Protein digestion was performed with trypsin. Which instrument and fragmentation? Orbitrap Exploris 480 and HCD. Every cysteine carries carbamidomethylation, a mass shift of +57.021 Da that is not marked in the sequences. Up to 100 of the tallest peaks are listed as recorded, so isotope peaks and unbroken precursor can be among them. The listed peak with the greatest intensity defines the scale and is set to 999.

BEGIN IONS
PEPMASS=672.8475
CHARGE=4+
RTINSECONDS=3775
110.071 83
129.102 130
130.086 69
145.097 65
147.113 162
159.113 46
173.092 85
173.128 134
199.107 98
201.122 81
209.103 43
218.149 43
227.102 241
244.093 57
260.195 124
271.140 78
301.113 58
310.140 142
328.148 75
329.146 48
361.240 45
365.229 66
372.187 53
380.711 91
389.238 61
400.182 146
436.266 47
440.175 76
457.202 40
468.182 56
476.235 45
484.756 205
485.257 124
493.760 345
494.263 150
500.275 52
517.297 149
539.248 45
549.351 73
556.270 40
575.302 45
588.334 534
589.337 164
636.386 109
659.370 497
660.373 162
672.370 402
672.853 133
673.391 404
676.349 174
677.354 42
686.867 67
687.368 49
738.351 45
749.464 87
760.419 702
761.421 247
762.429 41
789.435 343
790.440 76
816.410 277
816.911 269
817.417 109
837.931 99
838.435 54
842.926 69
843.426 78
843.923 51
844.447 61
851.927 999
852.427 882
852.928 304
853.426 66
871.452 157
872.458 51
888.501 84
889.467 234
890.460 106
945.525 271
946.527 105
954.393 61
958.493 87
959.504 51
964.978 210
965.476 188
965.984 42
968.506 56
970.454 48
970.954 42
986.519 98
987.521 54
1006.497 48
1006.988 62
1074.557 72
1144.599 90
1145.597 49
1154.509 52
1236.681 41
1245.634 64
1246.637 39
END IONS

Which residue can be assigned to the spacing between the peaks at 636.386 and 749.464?
That is a gap of 113.078, so it matches leucine or isoleucine (L/I) (residue mass 113.084).

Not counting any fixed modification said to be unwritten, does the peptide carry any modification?
Modifications to report: none.

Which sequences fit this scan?
1. KVHALSIGENSVHGSDAPETAAQEIK: 0.99

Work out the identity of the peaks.
mz,ion
110.071,immonium H
129.102,y1-H2O
130.086,y1-NH3
145.097,int. TA-CO
147.113,y1
173.092,int. TA
173.128,int. LS-CO
199.107,int. PE-CO
201.122,int. LS
209.103,int. HA
227.102,int. PE
244.093,int. EN
260.195,y2
301.113,int. GEN
310.140,int. PET-H2O
328.148,int. PET
329.146,int. AQE
365.229,b3
372.187,int. TAAQ
380.711,y7^2
389.238,y3
436.266,b4
484.756,y9-H2O^2
485.257,y9-H2O^2 isotope
493.760,y9^2
494.263,y9^2 isotope
500.275,y4-NH3
517.297,y4
549.351,b5
588.334,y5
589.337,y5 isotope
636.386,b6
659.370,y6
660.373,y6 isotope
686.867,b13^2
687.368,b13^2 isotope
749.464,b7
760.419,y7
761.421,y7 isotope
762.429,y7 2nd isotope
816.410,b16^2
816.911,b16^2 isotope
817.417,b16^2 2nd isotope
842.926,b17-H2O^2
843.426,b17-NH3^2
843.923,b17-NH3^2 isotope
851.927,b17^2
852.427,b17^2 isotope
852.928,b17^2 2nd isotope
853.426,b17^2 3rd isotope
871.452,y8-H2O
872.458,y8-H2O isotope
889.467,y8
964.978,b19^2
965.476,b19^2 isotope
965.984,b19^2 2nd isotope
968.506,y9-H2O
970.454,y19^2
970.954,y19^2 isotope
986.519,y9
987.521,y9 isotope
1006.497,b20-H2O^2
Looks chimeric with: VGNEGVITVEEAK (2+), giving y2 218.149, b3 271.140, b4 400.182, b5 457.202, y4 476.235, b6 556.270, y5 575.302, y6 676.349, y7 789.435, y8 888.501, y9 945.525, y12 1245.634